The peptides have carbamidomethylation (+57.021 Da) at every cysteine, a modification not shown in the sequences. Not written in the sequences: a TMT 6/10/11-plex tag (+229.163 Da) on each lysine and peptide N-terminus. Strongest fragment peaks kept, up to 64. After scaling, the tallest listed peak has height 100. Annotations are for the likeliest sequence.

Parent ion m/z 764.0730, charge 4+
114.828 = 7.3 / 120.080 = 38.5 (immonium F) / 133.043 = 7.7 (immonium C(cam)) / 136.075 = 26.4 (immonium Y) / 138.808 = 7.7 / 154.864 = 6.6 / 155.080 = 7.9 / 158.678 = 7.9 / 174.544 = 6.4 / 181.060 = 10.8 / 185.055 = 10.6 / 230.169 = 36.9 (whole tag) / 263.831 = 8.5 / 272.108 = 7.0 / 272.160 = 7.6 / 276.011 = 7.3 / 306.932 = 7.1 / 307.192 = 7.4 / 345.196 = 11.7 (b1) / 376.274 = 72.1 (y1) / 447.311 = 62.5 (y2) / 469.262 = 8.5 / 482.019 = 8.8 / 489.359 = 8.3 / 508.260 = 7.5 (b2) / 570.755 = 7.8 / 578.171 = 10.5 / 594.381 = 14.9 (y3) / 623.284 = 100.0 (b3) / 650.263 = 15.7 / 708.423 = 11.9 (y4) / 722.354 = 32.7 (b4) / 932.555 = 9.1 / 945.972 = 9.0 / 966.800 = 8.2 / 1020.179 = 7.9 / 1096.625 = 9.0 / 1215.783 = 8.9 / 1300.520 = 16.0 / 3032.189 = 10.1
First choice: DYDVYS[Phospho]DNDICSQESEDNFAK selected as M+1 (25%) or DYDVY[Phospho]SDNDICSQESEDNFAK selected as M+1 (25%) or DYDVY[Phospho]SDN[Deamidated]DICSQESEDNFAK (15%) or DYDVYSDNDICSQES[Phospho]EDNFAK selected as M+1 (10%) or another sequence or form (25%)
Observed mass: 3052.263 Da (M+1 peak)

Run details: Material from Homo sapiens was analysed. Tryptic phosphopeptides enriched by Fe(III)-IMAC, TMT 10-plex labeled, mixed, high pH C18 fractionated; nano LC-MS/MS on Q Exactive, MS2-based TMT quantitation. Experimental condition: material: biliary tract cancer cells; strain: KKU-100; time: 30 min; extract: Fe(III)-IMAC phosphopeptide enrichment. Enzyme used for proteolysis: trypsin. The instrument was Q Exactive.